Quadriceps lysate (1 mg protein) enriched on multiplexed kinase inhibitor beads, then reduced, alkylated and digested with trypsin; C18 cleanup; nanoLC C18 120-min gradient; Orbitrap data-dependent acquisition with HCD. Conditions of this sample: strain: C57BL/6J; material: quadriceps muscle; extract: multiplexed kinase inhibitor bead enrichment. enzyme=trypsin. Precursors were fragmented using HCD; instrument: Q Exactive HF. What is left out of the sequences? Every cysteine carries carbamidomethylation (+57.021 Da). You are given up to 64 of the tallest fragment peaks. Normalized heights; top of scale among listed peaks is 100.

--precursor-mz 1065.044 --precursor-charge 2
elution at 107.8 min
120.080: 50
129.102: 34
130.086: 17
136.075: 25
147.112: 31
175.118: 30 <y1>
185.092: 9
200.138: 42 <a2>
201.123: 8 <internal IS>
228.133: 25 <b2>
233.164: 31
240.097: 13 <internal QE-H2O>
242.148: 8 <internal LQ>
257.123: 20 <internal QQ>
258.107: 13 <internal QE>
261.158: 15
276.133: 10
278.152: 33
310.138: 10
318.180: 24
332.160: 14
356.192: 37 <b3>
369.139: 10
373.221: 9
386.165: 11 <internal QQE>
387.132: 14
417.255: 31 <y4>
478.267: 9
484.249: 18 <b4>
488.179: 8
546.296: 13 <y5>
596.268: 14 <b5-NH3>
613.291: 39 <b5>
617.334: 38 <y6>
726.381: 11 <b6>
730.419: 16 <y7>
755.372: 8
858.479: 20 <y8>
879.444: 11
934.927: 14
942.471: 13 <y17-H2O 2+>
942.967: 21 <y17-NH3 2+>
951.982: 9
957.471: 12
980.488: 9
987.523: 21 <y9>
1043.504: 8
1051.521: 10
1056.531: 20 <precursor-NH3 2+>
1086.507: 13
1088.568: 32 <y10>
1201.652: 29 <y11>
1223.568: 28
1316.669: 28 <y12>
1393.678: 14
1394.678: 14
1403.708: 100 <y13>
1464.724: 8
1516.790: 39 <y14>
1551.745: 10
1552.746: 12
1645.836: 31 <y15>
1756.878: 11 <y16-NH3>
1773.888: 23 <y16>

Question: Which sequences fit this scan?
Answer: NLQQEISDLTEQIAEGGKR [high, 99%]
Likely co-fragmented peptide: CPETLFQPSFIGMESAGIHETTYNSIMK/3 at m/z 1063.49, with 147.112 y1; 278.152 y2; 387.132 b3; 478.267 y4; 488.179 b4; 755.372 y6; 957.471 y8; 1086.507 y9; 1223.568 y10; 1393.678 y12; 1551.745 y14